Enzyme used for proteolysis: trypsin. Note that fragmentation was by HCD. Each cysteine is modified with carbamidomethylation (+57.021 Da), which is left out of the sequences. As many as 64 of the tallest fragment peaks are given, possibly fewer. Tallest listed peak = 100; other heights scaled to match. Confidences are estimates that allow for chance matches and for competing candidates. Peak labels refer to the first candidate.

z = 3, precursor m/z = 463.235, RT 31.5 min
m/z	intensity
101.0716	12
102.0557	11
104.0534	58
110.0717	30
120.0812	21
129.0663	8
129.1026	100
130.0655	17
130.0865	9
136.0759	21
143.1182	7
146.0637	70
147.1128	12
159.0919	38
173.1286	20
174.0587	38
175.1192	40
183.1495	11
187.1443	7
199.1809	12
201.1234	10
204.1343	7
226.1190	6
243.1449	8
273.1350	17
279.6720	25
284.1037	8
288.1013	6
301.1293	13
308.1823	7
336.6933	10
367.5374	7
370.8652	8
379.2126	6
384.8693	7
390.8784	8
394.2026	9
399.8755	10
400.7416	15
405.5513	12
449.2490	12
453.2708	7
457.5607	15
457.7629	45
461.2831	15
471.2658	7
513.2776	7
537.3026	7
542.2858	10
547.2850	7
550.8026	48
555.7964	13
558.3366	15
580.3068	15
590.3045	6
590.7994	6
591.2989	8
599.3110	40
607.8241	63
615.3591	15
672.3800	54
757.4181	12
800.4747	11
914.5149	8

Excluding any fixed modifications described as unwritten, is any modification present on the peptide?
Yes, as follows: acetylation on the N-terminus.

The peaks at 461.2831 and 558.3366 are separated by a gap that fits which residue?
The two peaks differ by 97.0535; this matches proline (P), residue mass 97.0528.

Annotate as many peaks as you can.
175.1192 is y1; 461.2831 is y4; 558.3366 is y5; 279.6720 is y5++; 615.3591 is y6; 308.1823 is y6++; 672.3800 is y7; 336.6933 is y7++; 800.4747 is y8; 400.7416 is y8++; 914.5149 is y9; 457.7629 is y9++; 550.8026 is y10++; 367.5374 is y10+++; 607.8241 is y11++; 405.5513 is y11+++; 174.0587 is b1; 288.1013 is b2; 449.2490 is y9-NH3++; 542.2858 is y10-NH3++; 599.3110 is y11-NH3++; 146.0637 is a1; 457.5607 is p-NH3+++; 243.1449 is internal NK; 273.1350 is internal NW-CO; 301.1293 is internal NW; 104.0534 is imm. M; 159.0919 is imm. W

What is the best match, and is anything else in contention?
[+42.0106]-MNWNKGGPGTKR (99%)